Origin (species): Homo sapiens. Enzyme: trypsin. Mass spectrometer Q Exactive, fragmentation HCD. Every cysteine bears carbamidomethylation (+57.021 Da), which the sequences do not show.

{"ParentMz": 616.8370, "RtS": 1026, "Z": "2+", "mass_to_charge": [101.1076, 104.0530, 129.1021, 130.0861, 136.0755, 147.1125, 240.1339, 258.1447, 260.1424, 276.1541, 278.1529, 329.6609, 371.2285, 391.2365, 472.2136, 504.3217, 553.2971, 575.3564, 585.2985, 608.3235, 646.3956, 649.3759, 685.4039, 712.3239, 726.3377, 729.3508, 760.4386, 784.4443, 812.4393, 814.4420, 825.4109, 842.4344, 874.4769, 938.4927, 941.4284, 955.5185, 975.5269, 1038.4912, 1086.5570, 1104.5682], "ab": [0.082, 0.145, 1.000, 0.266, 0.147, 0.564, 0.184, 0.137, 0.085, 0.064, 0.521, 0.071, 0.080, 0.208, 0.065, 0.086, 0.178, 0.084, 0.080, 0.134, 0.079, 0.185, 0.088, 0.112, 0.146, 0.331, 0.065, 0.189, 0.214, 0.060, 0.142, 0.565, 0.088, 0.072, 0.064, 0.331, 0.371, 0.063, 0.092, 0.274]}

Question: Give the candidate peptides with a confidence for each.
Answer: {"KETNNAAIIMK": "very strong"}

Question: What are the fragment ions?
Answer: y1 (147.1125); y2 (278.1529); y3 (391.2365); y4 (504.3217); y5 (575.3564); y6 (646.3956); y7 (760.4386); y8 (874.4769); y9 (975.5269); y10 (1104.5682); b2 (258.1447); b6^2+ (329.6609); b7 (729.3508); b8 (842.4344); b9 (955.5185); b10 (1086.5570); y1-H2O (129.1021); y1-NH3 (130.0861); y2-H2O (260.1424); b2-H2O (240.1339); b7-NH3 (712.3239); b8-NH3 (825.4109); b9-NH3 (938.4927); a1 (101.1076); a8 (814.4420); p-NH3^2+ (608.3235); imm M (104.0530)
Likely interfering peptide: GIRPAPGYPSQPDHTEK, 3+, precursor 617.31. Ions: y2 (276.1541); b7 (649.3759); y6 (726.3377); b8 (812.4393); y8 (941.4284)